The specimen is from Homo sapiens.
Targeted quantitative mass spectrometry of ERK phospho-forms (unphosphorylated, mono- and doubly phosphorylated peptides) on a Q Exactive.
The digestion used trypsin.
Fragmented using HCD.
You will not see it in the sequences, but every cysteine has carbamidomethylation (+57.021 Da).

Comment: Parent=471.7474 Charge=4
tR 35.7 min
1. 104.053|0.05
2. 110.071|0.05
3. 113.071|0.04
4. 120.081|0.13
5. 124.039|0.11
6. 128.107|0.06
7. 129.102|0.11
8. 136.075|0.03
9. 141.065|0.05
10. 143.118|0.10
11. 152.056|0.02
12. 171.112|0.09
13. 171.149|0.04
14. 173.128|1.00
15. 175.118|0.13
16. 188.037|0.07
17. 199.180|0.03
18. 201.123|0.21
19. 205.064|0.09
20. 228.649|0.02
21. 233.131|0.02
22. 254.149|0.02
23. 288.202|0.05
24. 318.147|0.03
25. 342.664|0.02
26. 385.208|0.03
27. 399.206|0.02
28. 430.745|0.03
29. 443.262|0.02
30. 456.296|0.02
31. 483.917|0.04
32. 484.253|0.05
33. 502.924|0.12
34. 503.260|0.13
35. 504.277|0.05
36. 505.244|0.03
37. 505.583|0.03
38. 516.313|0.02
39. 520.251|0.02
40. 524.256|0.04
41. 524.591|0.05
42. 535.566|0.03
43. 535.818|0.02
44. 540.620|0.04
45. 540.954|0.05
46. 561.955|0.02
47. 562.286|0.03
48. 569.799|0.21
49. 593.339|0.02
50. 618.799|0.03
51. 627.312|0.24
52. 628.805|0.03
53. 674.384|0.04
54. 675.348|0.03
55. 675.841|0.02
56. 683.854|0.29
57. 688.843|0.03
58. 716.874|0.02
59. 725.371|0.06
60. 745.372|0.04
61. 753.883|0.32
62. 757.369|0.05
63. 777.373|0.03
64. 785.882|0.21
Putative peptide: SIIGM[Oxidation]IDMFHKYTRR, 99%
Modified residues: oxidation on M5 | Formula: C83H134N24O22S2 | Intensity explained: 71% | Backbone bonds with an ion: 10 of 14 | Organism: Homo sapiens | Observed mass: 1882.960 Da | Residues whose order the peaks leave open: S1-I2, H10-T13
Peak annotations: y1 at 175.12 | y6++ at 430.75 | y7++ at 504.28 | y8++ at 569.80 | y9++ at 627.31 | y10++ at 683.85 | y11++ at 757.37 | y11+++ at 505.24 | y12++ at 785.88 | y12+++ at 524.26 | y13+++ at 561.96 | b2 at 201.12 | b13++ at 777.37 | y9-NH3++ at 618.80 | y11-CH4SO++ at 725.37 | y12-CH4SO++ at 753.88 | a2 at 173.13 | internal-IG-CO at 143.12 | internal-IG at 171.11 | internal-GM[Oxidation] at 205.06 | internal-IGM[Oxidation] at 318.15 | Imm-M at 104.05 | Imm-H at 110.07 | Imm-F at 120.08 | Imm-Y at 136.08 | y11+++ iso1 at 505.58 | y12+++ iso1 at 524.59 | y13+++ iso1 at 562.29